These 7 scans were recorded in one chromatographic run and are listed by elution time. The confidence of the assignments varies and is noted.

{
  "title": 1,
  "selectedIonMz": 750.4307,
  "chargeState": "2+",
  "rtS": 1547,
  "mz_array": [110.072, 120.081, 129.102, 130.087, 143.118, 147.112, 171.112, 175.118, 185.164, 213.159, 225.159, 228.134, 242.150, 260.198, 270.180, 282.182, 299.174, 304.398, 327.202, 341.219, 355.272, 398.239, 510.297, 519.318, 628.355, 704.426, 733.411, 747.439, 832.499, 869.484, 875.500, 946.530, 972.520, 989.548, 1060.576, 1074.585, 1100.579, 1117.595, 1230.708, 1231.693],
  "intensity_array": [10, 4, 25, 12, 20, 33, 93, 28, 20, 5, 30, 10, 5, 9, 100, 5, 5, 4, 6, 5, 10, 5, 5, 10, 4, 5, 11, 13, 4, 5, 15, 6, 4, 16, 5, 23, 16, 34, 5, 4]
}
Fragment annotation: y1-H2O+ at 129.102; y1-NH3+ at 130.087; a2+ at 143.118; y1+ at 147.112; b2+ at 171.112; VI-CO internal at 185.164; VI internal at 213.159; IGA internal at 242.150; y2+ at 260.198; b3+ at 270.180; AVIG internal at 341.219; y5+ at 519.318; y7+ at 747.439; y9+ at 875.500; y10-NH3+ at 972.520; y10+ at 989.548; y11+ at 1060.576; y12-NH3+ at 1100.579; y12+ at 1117.595
Peptide matches: {"VAVIGANGAGK(carb)STAIK": "90%"}

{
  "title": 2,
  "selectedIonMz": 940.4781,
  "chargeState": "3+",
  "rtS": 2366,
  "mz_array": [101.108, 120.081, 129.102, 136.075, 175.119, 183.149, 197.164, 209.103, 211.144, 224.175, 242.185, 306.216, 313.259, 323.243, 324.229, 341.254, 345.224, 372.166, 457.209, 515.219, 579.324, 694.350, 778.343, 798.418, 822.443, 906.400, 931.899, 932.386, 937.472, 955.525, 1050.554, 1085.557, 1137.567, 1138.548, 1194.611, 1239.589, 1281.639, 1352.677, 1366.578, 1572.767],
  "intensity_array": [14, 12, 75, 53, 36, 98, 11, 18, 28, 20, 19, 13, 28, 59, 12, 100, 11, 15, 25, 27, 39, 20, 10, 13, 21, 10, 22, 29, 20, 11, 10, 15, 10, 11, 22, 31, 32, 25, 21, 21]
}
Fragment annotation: a1+ at 101.108; imm(Y) at 136.075; y1+ at 175.119; b4-NH3++ at 211.144; b2-H2O+ at 224.175; b2+ at 242.185; a3+ at 313.259; b3-H2O+ at 323.243; b3-NH3+ at 324.229; b3+ at 341.254; y3+ at 345.224; PLMD internal at 457.209; y5+ at 579.324; y6+ at 694.350; y7+ at 822.443; y8+ at 937.472; b9+ at 955.525; y9+ at 1050.554; y11+ at 1194.611; y23++ at 1239.589; y12+ at 1281.639; y13+ at 1352.677; y15+ at 1572.767
Peptide matches: {"KLVPLMDSAYQGYASGSLDKDAYAVR with an M+1 precursor": "99%"}

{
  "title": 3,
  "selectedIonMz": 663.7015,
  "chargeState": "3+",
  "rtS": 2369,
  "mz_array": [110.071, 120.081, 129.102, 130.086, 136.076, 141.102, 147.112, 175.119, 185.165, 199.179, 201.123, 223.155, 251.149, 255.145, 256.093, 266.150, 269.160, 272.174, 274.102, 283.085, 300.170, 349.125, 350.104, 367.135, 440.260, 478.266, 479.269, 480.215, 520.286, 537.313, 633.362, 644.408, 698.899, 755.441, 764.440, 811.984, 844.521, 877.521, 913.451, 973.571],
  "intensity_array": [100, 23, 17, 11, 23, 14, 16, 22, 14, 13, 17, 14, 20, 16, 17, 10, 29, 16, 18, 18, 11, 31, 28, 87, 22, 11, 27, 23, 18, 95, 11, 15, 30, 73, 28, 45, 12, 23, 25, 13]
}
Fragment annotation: imm(H) at 110.071; imm(F) at 120.081; y1+ at 175.119; HI-CO internal at 223.155; HI internal at 251.149; y2-NH3+ at 255.145; PPA internal at 266.150; y5++ at 269.160; y2+ at 272.174; b3-H2O+ at 349.125; b3+ at 367.135; y4+ at 440.260; b4+ at 480.215; y5-NH3+ at 520.286; y5+ at 537.313; y13++ at 698.899; y14++ at 755.441; y15++ at 811.984
Peptide matches: {"DNHILGKFE(me)LTGIPPAPR": "20%", "DNHILGK(me)FELTGIPPAPR": "15%"}
The fragments leave the site open.

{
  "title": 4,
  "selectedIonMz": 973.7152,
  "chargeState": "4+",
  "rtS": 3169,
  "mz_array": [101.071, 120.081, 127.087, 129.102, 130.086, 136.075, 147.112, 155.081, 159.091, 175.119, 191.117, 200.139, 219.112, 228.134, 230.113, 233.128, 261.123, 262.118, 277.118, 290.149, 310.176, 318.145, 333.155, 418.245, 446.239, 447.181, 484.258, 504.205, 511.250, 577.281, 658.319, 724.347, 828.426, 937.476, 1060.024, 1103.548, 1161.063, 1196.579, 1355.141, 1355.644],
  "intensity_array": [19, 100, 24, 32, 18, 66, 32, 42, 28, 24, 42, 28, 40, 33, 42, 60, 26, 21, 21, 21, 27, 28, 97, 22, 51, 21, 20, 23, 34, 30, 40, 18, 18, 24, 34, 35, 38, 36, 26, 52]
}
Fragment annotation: imm(Q) at 101.071; imm(F) at 120.081; GP-CO internal at 127.087; y1-H2O+ at 129.102; y1-NH3+ at 130.086; imm(Y) at 136.075; y1+ at 147.112; GP internal at 155.081; a2+ at 191.117; NL-CO internal at 200.139; b2+ at 219.112; NL internal at 228.134; QT internal at 230.113; PY-CO internal at 233.128; PY internal at 261.123; FN internal at 262.118; y2+ at 310.176; GPY internal at 318.145; b3+ at 333.155; a4+ at 418.245; b4+ at 446.239; y4+ at 511.250; b5+ at 577.281; y5+ at 658.319; b6+ at 724.347; y7+ at 828.426; y16++ at 937.476; y19++ at 1060.024; y20++ at 1103.548; y21++ at 1161.063; y22++ at 1196.579; y25++ at 1355.141; y25++ iso1 at 1355.644
Peptide matches: {"AFNLMFQTQVGPYADSGSTSYLRPETAQGIFSNYK with an M+3 precursor": "35%", "AFNLMFQTQ(deam)VGPYADSGSTSYLRPETAQGIFSNYK with an M+2 precursor": "30%", "AFNLMFQ(deam)TQVGPYADSGSTSYLRPETAQGIFSNYK with an M+2 precursor": "25%"}
The extra dalton could be deamidation or an isotope peak.

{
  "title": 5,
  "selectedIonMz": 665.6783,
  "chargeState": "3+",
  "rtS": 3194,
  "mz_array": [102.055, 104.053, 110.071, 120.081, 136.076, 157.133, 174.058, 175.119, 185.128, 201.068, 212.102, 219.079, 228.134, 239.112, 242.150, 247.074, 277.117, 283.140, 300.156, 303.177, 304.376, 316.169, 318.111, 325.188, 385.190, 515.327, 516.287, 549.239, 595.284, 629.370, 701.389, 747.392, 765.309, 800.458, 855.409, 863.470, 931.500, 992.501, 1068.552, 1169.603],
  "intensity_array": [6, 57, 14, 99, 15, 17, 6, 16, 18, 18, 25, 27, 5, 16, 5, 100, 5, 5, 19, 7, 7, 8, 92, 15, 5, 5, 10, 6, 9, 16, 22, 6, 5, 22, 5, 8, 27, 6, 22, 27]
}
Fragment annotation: imm(E) at 102.055; imm(M) at 104.053; imm(H) at 110.071; AI-CO internal at 157.133; y1+ at 175.119; AI internal at 185.128; PN internal at 212.102; a2+ at 219.079; NL internal at 228.134; TH internal at 239.112; b2+ at 247.074; APN internal at 283.140; N(deam)AI internal at 300.156; y3+ at 303.177; b3+ at 318.111; PNL internal at 325.188; y5+ at 515.327; y7+ at 701.389; y14++ at 747.392; y8+ at 800.458; y9+ at 931.500; y10+ at 1068.552; y11+ at 1169.603
Peptide matches: {"MN(deam)AIAPNLTHMVGELVGAR": "90%"}

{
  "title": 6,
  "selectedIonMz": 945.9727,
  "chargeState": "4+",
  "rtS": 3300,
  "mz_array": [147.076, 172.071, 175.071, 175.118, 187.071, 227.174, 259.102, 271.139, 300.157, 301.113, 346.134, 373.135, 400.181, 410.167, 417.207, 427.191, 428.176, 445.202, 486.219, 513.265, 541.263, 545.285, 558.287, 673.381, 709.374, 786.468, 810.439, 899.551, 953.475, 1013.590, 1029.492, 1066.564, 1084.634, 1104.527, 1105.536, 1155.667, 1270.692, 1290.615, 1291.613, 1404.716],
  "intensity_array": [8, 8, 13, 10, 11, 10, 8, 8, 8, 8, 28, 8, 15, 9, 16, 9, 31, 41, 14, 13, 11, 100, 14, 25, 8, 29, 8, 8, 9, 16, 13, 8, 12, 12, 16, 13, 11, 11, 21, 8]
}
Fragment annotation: a2+ at 147.076; GN internal at 172.071; b2+ at 175.071; y1+ at 175.118; DA internal at 187.071; IL internal at 227.174; SGN internal at 259.102; GNV internal at 271.139; AGGD internal at 301.113; b4+ at 346.134; a5+ at 417.207; b5-H2O+ at 427.191; b5-NH3+ at 428.176; b5+ at 445.202; b6-NH3+ at 541.263; y5+ at 545.285; b6+ at 558.287; y6+ at 673.381; y7+ at 786.468; y8+ at 899.551; y9+ at 1013.590; y23++ at 1029.492; y10+ at 1084.634; y11+ at 1155.667; y12+ at 1270.692
Peptide matches: {"SSGNVILMIDEIHTLVGAGGDGGGGAMDAANILKPAMAR with an M+1 precursor": "90%"}

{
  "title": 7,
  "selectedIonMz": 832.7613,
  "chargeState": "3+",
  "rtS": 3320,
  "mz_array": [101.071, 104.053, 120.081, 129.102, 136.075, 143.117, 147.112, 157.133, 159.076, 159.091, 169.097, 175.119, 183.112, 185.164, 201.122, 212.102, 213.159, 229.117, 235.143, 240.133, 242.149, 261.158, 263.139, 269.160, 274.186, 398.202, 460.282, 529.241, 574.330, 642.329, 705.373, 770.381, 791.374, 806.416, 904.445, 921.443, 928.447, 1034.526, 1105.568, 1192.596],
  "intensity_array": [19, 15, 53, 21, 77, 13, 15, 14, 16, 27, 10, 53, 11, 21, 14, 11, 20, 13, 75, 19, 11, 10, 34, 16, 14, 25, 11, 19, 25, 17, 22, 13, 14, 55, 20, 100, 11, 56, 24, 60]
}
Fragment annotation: imm(Q) at 101.071; imm(M) at 104.053; imm(Y) at 136.075; TG internal at 159.076; y1+ at 175.119; IS-H2O internal at 183.112; IS internal at 201.122; ID internal at 229.117; a2+ at 235.143; IQ internal at 242.149; b2+ at 263.139; y2+ at 274.186; y4+ at 460.282; y5+ at 574.330; y6+ at 705.373; y7+ at 806.416; y8+ at 921.443; y9+ at 1034.526; y10+ at 1105.568; y11+ at 1192.596
Peptide matches: {"VYPK(me)E(me)M(ox)IQTGISAIDTMNSVVR": "75%"}

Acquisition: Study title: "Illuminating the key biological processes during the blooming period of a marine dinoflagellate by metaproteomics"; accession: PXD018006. Species of origin: Prorocentrum donghaiense. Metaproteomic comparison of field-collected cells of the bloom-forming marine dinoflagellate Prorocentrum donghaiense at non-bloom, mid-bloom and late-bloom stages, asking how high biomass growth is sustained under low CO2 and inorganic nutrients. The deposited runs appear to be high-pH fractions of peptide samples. Experimental condition: material: cells (field phytoplankton); setting: coastal sea, dinoflagellate bloom area; extract: tryptic peptides, high-pH reversed-phase fraction. The sample was digested using trypsin. Recorded with HCD fragmentation (instrument: Q Exactive HF).